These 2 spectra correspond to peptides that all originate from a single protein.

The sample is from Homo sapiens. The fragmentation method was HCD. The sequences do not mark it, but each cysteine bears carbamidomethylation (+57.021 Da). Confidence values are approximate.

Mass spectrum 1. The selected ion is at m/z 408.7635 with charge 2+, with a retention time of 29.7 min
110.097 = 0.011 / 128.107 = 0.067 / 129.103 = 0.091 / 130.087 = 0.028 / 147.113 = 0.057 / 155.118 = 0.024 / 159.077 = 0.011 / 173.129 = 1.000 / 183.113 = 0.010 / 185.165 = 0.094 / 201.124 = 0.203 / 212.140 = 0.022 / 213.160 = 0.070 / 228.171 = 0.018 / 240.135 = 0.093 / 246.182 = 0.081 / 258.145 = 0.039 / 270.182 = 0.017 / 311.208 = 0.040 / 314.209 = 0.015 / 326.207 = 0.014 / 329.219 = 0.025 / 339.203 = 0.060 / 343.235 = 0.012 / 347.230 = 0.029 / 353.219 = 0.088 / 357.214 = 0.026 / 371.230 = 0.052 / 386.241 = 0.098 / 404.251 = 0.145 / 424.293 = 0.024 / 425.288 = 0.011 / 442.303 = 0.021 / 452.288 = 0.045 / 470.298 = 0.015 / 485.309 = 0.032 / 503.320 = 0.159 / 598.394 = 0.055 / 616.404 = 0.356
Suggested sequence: TVIVGTVK, almost certain
Ions assigned:
  129.10 y1-H2O
  130.09 y1-NH3
  147.11 y1
  159.08 GT internal
  173.13 a2
  183.11 b2-H2O
  185.17 VI-CO internal
  201.12 b2
  213.16 VI internal
  228.17 y2-H2O
  240.14 VGT-H2O internal
  246.18 y2
  258.15 VGT internal
  270.18 IVG internal
  314.21 b3
  329.22 y3-H2O
  347.23 y3
  357.21 VGTV internal
  371.23 IVGT internal
  386.24 y4-H2O
  404.25 y4
  442.30 a5
  452.29 b5-H2O
  470.30 b5
  485.31 y5-H2O
  503.32 y5
  598.39 y6-H2O
  616.40 y6

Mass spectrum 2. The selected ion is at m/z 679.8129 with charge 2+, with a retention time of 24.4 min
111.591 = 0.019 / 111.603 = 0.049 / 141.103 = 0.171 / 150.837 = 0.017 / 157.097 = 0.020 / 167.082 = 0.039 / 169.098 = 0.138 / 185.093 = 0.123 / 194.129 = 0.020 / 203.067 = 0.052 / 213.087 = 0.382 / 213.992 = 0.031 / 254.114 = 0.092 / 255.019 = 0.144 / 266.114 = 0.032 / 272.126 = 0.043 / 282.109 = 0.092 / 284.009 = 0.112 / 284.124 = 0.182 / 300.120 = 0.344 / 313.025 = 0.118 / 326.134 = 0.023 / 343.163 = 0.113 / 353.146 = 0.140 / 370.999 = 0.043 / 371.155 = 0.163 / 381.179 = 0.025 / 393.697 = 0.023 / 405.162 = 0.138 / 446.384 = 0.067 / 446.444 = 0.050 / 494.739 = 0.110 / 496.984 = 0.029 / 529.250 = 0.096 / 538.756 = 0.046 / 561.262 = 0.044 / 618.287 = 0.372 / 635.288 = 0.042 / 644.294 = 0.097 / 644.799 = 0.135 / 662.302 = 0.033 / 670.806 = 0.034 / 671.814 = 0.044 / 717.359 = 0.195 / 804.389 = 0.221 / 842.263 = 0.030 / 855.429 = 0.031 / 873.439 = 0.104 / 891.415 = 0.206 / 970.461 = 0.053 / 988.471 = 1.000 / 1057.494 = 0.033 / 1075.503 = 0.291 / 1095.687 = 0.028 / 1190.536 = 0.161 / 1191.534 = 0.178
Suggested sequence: APDSPSSVGRPSSD, almost certain
Ions assigned:
  141.10 a2
  157.10 VG internal
  167.08 SP-H2O internal
  169.10 b2
  185.09 SP internal
  203.07 y2-H2O
  213.09 PD internal
  254.11 SPS-H2O internal
  266.11 b3-H2O
  272.13 SPS internal
  282.11 PDS-H2O internal
  284.12 b3
  300.12 PDS internal
  343.16 a4
  353.15 b4-H2O
  371.16 b4
  405.16 y4
  494.74 y10(2+)
  529.25 y11-H2O(2+)
  561.26 y5
  618.29 y6
  635.29 y13-H2O(2+)
  644.29 y13(2+)
  644.80 y13(2+) iso1
  670.81 precursor-H2O(2+)
  717.36 y7
  804.39 y8
  891.42 y9
  970.46 y10-H2O
  988.47 y10
  1057.49 y11-H2O
  1075.50 y11
  1190.54 y12
  1191.53 y12 iso1

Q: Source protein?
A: Tumor necrosis factor receptor superfamily member 8 (TNFRSF8, P28908).

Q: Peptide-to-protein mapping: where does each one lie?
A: APDSPSSVGRPSSD (211-224), TVIVGTVK (524-531).

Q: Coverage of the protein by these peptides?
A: The coverage comes to 22 of 595 residues, or 4%.